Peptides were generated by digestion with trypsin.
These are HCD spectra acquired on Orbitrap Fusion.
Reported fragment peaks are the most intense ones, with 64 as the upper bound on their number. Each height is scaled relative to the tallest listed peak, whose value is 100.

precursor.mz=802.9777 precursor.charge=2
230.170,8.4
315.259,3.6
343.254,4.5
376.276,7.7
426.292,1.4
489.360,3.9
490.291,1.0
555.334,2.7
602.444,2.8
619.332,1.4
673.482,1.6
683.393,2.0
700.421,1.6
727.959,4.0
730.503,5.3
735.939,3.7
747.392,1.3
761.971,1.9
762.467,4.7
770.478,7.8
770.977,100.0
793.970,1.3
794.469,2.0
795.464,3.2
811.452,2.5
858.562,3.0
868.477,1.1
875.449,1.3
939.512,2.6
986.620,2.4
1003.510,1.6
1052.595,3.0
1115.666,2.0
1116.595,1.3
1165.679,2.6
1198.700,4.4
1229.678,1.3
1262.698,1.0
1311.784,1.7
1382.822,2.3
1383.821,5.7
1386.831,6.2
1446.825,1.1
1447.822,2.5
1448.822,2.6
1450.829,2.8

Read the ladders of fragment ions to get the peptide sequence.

The precursor, m/z 802.9777 with charge state 2+, has neutral mass 1603.941 Da.

Starting from water plus a proton (19.018), the y series reads from the C-terminus:
y1 376.276: +357.258 = K(+229.16)
y2 489.360: +113.084 = L/I
y3 602.444: +113.084 = L/I
y4 673.482: +71.038 = A
y5 730.503: +57.021 = G
y6 858.562: +128.059 = Q
y7 986.620: +128.058 = Q
y8 1115.666: +129.046 = E
y9 1262.698: +147.032 = M(+15.99)
Last y -> MH+ (whole peptide): 342.25 = L/I with the terminal +229.16

b series from the N-terminal end, starting value H+ (1.007):
b1 343.254: +342.247 = L/I with the terminal +229.16
b2 490.291: +147.037 = M(+15.99)
b3 619.332: +129.041 = E
b4 747.392: +128.060 = Q
b5 875.449: +128.057 = Q
b 1003.510: +128.061 = possibly Q, or A + G (order not shown)
b 1116.595: +113.085 = L/I
b 1229.678: +113.083 = L/I
From the final b ion to the full peptide (MH+, water subtracted): 357.26 = K(+229.16)

For the matched peptide, (+229.16)-LM(+15.99)EQQGALLK(+229.16), the calculated mass is 1603.937 Da. The masses do not tell L from I, so that choice is not read from the ladders.

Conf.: 99%
Annotated peaks: intact tag = 230.170; a1 = 315.259; b1 = 343.254; y1 = 376.276; b2-CH4SO = 426.292; y2 = 489.360; b2 = 490.291; b3-CH4SO = 555.334; y3 = 602.444; b3 = 619.332; y4 = 673.482; b4-CH4SO = 683.393; y5 = 730.503; b4 = 747.392; prec-CH4SO++ = 770.977; prec-H2O++ = 793.970; prec-NH3++ = 794.469; b5-CH4SO = 811.452; y6 = 858.562; b6-CH4SO = 868.477; b5 = 875.449; b7-CH4SO = 939.512; y7 = 986.620; b7 = 1003.510; b8-CH4SO = 1052.595; y8 = 1115.666; b8 = 1116.595; b9-CH4SO = 1165.679; y9-CH4SO = 1198.700; b9 = 1229.678; y9 = 1262.698